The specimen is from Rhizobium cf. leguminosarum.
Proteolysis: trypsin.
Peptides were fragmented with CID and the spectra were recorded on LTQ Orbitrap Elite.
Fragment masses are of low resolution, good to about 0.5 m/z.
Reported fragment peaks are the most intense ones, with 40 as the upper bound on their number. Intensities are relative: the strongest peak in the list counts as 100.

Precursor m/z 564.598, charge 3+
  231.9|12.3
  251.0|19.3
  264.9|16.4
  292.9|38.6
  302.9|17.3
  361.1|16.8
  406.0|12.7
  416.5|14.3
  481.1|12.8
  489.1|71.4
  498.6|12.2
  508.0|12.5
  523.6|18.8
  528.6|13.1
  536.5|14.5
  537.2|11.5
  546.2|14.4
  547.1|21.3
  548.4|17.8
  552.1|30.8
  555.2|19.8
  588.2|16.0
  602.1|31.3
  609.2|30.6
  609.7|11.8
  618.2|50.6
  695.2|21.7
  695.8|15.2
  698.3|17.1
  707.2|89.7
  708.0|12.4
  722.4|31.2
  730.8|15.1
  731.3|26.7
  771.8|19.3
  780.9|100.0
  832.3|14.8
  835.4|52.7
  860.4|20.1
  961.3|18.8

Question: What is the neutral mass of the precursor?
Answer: (m/z − 1.00728) × 3 = 1690.772 Da.

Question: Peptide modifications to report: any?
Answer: Nope.

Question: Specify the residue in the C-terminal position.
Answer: Arginine (R).

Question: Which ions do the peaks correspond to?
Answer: y3 at 302.9; y4 at 489.1; y5 at 618.2; y6 at 731.3; y7 at 860.4; y12++ at 707.2; y13++ at 780.9; b7 at 832.3; b7++ at 416.5; b8 at 961.3; b8++ at 481.1; b10++ at 602.1; b11++ at 695.2; b12++ at 730.8; y12-H2O++ at 698.3; y13-H2O++ at 771.8; b9-H2O++ at 528.6; a2 at 251.0

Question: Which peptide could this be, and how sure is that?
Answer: MFDTHTVEIEWAGR (prob. 0.99)

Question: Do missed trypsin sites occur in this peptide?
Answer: Count: 0.